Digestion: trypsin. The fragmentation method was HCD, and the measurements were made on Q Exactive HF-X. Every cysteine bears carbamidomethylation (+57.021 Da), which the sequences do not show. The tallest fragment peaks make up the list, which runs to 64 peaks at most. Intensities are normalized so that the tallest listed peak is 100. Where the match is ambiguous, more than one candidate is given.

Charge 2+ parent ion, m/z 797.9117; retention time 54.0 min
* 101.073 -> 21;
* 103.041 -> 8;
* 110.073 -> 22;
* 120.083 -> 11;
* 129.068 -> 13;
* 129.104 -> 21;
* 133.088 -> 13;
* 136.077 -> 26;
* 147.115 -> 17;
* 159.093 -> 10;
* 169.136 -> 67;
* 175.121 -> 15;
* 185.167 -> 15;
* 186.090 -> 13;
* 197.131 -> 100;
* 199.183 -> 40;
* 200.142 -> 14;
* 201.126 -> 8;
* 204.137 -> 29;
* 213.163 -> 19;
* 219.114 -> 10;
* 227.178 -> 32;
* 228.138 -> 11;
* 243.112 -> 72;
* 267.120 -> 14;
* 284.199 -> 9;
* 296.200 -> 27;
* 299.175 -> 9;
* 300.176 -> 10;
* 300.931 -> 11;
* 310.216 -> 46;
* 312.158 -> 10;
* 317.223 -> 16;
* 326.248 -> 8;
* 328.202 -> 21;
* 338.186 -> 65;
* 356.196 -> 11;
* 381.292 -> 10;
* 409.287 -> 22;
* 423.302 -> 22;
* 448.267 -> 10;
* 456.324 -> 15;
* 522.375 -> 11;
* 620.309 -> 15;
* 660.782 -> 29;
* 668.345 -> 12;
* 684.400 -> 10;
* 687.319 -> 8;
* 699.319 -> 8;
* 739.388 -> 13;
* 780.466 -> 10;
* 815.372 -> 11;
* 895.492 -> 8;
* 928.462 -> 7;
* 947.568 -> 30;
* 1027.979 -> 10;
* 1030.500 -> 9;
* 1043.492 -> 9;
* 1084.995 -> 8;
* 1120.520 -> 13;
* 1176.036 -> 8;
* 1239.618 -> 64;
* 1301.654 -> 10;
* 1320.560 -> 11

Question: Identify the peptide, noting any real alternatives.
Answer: GANLPVDLQFSN(+0.98)YR - 98%

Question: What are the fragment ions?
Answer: 101.07 a2, 120.08 F immonium, 129.07 b2, 136.08 Y immonium, 175.12 y1, 243.11 b3, 299.18 int(ANL), 310.22 int(LPV), 312.16 int(PVD), 328.20 a4, 338.19 y2, 356.20 b4, 620.31 y10++, 668.35 y11-NH3++, 687.32 y5, 815.37 y6, 928.46 y7, 1043.49 y8, 1239.62 y10

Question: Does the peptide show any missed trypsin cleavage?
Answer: No.

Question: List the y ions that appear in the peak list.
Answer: y1, y2, y5, y6, y7, y8 and y10.

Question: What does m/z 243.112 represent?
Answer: m/z 243.112 represents b3, namely the first 3 residues (GAN), charge 1+.